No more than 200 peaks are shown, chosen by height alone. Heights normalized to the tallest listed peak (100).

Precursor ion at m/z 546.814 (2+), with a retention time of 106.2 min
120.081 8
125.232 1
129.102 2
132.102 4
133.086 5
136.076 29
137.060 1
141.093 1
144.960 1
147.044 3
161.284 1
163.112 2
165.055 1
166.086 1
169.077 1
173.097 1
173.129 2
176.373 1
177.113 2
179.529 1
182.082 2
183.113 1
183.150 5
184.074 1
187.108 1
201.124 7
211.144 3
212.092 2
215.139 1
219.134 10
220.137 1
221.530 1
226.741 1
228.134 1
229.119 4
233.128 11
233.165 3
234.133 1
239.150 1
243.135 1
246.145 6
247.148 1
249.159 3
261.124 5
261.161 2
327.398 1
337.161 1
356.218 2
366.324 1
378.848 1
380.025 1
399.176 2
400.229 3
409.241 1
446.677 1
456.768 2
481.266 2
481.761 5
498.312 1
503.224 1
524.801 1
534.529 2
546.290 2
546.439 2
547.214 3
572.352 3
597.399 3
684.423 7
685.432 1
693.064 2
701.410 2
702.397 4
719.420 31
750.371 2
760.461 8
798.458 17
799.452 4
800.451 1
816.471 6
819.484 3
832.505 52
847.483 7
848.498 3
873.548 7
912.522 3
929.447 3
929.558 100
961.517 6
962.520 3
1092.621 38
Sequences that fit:
1. YPLFRGINL	firm
Modifications: none
Theoretical neutral mass: 1091.6128 Da
Matched intensity: 70%
Backbone bonds with an ion: 6 of 8
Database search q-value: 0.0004
Organism: Homo sapiens
Residues the ladder does not order: R5-I7
Fragment matches: y8 = 929.558 | y7 = 832.505 | parent = 1092.621 | y6 = 719.420 | imm Y = 136.076 | a2 = 233.128 | imm F = 120.081 | internal PLFRGI = 684.423 | b7 = 847.483 | y2 = 246.145 | b8 = 961.517 | internal PL-CO = 183.150 | b2 = 261.124 | y6-NH3 = 702.397 | y2-NH3 = 229.119 | y1 = 132.102 | y5 = 572.352 | y8-NH3 = 912.522 | internal LF-CO = 233.165 | b8 isotope = 962.520 | internal PL = 211.144 | a7 = 819.484 | y8-NH3++ = 456.768 | b8++ = 481.266 | internal LF = 261.161 | y2-H2O = 228.134 | a2 isotope = 234.133 | y2 isotope = 247.148 | internal PLFRGI isotope = 685.432

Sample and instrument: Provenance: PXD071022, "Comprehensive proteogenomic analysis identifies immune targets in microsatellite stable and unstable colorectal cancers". The sample is from Homo sapiens. Sample details: material: primary tumor tissue (colon); clinical group: colorectal adenocarcinoma; extract: HLA class I peptides (W6/32 immunoprecipitation). Which protease was used? None; the peptides were measured undigested. The spectra were recorded on Orbitrap Ascend.